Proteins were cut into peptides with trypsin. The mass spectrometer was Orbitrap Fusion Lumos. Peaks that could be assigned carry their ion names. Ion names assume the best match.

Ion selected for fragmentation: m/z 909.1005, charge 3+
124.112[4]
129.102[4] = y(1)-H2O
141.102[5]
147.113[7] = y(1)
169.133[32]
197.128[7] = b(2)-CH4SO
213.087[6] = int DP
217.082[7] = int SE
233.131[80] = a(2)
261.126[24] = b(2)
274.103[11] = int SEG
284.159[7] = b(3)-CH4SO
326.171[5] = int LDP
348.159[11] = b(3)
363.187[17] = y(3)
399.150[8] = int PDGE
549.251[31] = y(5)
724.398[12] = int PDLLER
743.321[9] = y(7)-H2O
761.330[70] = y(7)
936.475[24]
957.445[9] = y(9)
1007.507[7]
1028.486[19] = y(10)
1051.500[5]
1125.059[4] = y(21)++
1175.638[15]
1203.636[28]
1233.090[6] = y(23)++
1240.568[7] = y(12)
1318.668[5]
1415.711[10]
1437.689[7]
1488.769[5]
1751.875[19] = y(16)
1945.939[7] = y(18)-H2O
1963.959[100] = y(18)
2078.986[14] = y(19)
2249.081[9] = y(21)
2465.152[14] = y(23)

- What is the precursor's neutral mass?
  2724.280 Da, which is the difference m/z − 1.00728 multiplied by 3.

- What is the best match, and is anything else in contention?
  1. M[Oxidation]ISEGLDPDLLERPDAPVPDGESEK	0.99

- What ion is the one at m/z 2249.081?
  m/z 2249.081 is due to y(21), that is, the last 21 residues (GLDPDLLERPDAPVPDGESEK), charge 1+.

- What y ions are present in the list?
  y1, y3, y5, y7, y9, y10, y12, y16, y18, y19, y21 and y23.

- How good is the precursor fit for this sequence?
  Expected m/z 909.1006; deviation -0.1 ppm.

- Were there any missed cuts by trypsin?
  None present.